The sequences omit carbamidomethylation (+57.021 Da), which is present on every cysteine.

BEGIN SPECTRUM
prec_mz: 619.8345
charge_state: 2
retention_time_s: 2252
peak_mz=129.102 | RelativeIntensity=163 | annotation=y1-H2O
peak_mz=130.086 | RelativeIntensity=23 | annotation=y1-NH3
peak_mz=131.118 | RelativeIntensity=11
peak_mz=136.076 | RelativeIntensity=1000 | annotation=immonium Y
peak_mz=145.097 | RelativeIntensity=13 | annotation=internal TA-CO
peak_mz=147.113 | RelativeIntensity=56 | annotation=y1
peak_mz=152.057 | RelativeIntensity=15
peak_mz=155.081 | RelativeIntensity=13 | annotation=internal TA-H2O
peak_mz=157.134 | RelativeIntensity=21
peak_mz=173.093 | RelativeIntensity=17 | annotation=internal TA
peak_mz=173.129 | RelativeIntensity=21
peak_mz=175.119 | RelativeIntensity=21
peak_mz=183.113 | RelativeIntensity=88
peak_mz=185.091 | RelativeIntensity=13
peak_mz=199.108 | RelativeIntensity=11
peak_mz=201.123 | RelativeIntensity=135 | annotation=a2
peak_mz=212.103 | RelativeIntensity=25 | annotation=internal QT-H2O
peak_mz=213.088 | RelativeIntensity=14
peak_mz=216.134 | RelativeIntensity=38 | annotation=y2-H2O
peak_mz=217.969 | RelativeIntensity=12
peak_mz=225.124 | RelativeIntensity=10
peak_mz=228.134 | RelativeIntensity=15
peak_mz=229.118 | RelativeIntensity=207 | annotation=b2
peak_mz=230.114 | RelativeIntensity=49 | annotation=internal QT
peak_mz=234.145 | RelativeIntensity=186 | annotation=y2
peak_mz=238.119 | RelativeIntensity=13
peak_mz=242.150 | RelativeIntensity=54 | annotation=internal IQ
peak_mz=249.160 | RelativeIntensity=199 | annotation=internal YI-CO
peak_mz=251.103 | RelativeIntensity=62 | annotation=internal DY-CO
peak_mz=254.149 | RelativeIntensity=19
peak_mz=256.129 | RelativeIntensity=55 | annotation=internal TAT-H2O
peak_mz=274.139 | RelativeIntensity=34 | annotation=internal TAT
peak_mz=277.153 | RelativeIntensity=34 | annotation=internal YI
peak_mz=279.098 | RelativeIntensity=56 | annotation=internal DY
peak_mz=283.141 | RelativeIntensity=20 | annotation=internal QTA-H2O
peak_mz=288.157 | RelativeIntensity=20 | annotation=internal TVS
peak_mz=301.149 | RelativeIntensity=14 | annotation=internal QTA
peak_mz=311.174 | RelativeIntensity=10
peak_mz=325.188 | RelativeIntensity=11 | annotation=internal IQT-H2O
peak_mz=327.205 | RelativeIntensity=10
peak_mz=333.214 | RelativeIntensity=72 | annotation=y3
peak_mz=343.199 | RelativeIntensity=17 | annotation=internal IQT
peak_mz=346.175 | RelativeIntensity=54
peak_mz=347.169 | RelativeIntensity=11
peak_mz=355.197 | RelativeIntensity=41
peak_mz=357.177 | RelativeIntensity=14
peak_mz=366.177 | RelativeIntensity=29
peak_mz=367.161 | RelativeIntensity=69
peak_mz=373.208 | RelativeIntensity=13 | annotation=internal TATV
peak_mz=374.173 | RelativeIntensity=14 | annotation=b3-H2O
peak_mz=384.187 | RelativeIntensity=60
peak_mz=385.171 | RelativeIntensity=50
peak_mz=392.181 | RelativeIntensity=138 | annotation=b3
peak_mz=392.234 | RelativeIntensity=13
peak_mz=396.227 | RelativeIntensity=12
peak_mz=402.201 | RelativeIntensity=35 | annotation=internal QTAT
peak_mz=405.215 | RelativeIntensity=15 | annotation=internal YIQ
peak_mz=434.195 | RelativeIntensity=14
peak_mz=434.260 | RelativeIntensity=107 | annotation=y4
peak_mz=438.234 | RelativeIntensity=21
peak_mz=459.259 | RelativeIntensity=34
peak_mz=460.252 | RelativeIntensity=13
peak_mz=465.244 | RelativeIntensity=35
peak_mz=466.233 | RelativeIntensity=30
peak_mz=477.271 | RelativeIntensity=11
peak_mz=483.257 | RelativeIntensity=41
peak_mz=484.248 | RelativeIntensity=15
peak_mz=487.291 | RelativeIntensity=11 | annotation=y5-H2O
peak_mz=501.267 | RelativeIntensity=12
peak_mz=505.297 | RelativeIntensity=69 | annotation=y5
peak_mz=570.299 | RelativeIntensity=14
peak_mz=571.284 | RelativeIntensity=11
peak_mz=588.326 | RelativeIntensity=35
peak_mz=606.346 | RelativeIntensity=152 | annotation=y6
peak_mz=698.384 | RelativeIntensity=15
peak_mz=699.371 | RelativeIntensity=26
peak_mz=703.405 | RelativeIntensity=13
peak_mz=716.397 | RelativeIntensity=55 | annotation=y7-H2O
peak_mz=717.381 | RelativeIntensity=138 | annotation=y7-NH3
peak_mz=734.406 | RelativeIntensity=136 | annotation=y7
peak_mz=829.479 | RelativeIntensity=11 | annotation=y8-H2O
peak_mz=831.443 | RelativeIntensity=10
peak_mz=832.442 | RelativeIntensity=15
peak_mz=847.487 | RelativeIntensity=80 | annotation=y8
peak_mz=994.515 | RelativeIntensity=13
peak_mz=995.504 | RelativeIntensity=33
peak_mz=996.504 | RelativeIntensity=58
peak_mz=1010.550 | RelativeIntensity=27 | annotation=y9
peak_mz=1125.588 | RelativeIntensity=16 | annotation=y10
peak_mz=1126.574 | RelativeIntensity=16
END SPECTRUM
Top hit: LDYIQTATVSK
Certainty: 0.99
Next best: nothing close
Modified residues: none
Molecular formula: C55H91N13O19
Monoisotopic mass: 1237.6554 Da
Intensity explained: 76%
Backbone bonds with an ion: 10 of 10
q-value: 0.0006
Measured neutral mass: 1237.654 Da

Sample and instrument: Species listed for the study: Lodderomyces parapsilosis and Planoprotostelium fungivorum. Sample conditions: material: amoeba trophozoite cytoplasmic granules; medium: 2 mM phosphate buffer with Candida parapsilosis as food; extract: 2% acetic acid extract of membrane pellet, 10 kDa concentrated. Digestion protease: trypsin. MS used: Q Exactive HF.